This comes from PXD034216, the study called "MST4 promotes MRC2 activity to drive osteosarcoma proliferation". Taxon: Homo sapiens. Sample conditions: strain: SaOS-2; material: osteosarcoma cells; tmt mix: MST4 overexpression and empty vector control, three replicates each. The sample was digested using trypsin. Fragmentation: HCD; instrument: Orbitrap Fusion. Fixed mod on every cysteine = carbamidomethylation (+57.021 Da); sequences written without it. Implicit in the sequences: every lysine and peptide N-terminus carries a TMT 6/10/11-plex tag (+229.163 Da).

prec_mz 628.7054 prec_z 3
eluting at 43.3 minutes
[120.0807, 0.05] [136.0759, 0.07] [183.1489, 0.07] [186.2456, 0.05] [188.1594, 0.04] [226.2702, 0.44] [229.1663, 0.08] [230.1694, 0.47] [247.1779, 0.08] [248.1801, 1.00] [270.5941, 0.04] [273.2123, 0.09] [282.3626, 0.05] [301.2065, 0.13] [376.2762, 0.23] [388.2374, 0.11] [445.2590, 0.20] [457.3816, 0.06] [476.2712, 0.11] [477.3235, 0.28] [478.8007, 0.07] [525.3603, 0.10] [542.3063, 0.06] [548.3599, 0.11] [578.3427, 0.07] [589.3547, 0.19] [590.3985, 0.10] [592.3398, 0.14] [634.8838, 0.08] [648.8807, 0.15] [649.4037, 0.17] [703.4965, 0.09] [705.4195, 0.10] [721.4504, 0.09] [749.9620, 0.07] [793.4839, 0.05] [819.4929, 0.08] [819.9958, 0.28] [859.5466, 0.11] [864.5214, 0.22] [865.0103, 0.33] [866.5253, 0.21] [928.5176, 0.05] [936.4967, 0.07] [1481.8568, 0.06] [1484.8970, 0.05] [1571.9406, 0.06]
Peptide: M[Oxidation]VIPNQPPLTATK
ID confidence: 99%
Competing matches: none close
Modified residues: oxidation on M1 | Molecular formula: C79[13C]8H148N18[15N]2O23S | Mass error: -0.7 ppm | Bonds covered: 8 of 12 | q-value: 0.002 | From protein: Lipoma-preferred partner (LPP, Q93052) | Residues: 164-176 | Protein's organism: Homo sapiens | Neutral mass: 1883.094 Da | Order not fixed by the main ion series: M1-V2, P4-Q6, P8-L9
Assigned peaks:
  376.2762 y1
  477.3235 y2
  548.3599 y3
  649.4037 y4
  859.5466 y6
  478.8007 y7²⁺
  476.2712 b2
  589.3547 b3
  928.5176 b6
  525.3603 b3-CH4SO
  230.1694 tag ion